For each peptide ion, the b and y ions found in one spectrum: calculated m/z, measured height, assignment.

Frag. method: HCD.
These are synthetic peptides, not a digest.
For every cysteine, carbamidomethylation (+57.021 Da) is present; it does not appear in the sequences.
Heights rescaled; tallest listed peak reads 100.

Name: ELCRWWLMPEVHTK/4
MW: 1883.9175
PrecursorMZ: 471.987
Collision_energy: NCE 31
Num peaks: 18
147.113 5 y1
193.113 1 y3++
237.466 1 y6+++
242.648 3 y4++
243.134 2 b2
248.160 7 y2
355.695 87 y6++
385.219 13 y3
421.215 13 y7++
466.216 1 b6++
484.288 14 y4
613.330 15 y5
710.383 100 y6
745.345 2 b5
841.424 11 y7
931.424 3 b6
954.508 2 y8
1044.508 2 b7

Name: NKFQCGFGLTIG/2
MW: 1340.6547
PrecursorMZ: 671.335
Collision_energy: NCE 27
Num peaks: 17
189.123 79 y2
243.145 32 b2
290.171 33 y3
390.214 16 b3
470.211 8 b8++
518.272 30 b4
526.753 15 b9++
577.277 60 b10++
633.819 4 b11++
678.303 21 b5
735.324 5 b6
824.397 10 y8
882.393 42 b7
939.414 35 b8
1052.498 68 b9
1099.524 12 y10
1153.546 100 b10

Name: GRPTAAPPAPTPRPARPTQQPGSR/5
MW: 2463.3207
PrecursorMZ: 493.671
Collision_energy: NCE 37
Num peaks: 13
175.119 17 y1
277.656 4 b6++
412.230 9 b4
416.225 11 y4
483.267 62 b5
549.294 17 y10++
549.301 17 y15+++
554.305 46 b6
572.980 19 y16+++
597.821 5 y11++
605.331 100 y17+++
637.682 47 y18+++
870.443 5 y8

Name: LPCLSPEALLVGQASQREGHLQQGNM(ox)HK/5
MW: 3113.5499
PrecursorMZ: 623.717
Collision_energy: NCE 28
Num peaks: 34
147.113 7 y1
211.144 2 b2
284.172 3 y2
371.175 10 b3
431.207 1 y3
484.259 6 b4
486.240 4 y8++
554.769 2 y9++
555.934 3 y14+++
571.291 20 b5
579.613 4 y15+++
583.280 9 y10++
602.271 6 y5
622.299 10 y16+++
641.306 96 y17+++
674.329 100 y18+++
712.024 49 y19+++
725.852 2 y12++
730.330 4 y6
749.719 6 y20+++
773.398 7 y21+++
789.881 2 y13++
797.386 32 b7
833.397 12 y14++
857.443 2 b24+++
858.389 6 y7
868.423 57 b8
868.916 18 y15++
932.945 2 y16++
961.456 21 y17++
971.473 5 y8
981.507 34 b9
1010.990 4 y18++
1094.591 8 b10

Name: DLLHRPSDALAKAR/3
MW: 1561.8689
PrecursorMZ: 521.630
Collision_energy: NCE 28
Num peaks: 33
175.119 7 y1
223.148 3 y4++
229.118 29 b2
246.156 9 y2
279.690 4 y5++
315.208 12 y6++
318.185 3 b5++
342.202 3 b3
374.251 7 y3
410.227 1 b7++
445.288 17 y4
464.764 8 y9++
467.741 13 b8++
479.261 4 b4
503.259 14 b9++
542.815 27 y10++
558.372 6 y5
559.801 9 b10++
595.320 4 b11++
611.344 100 y11++
629.409 8 y6
635.362 4 b5
659.367 3 b12++
667.886 73 y12++
694.886 2 b13++
732.415 2 b6
744.436 2 y7
819.447 1 b7
831.468 1 y8
928.521 4 y9
934.474 3 b8
1005.511 3 b9
1118.595 1 b10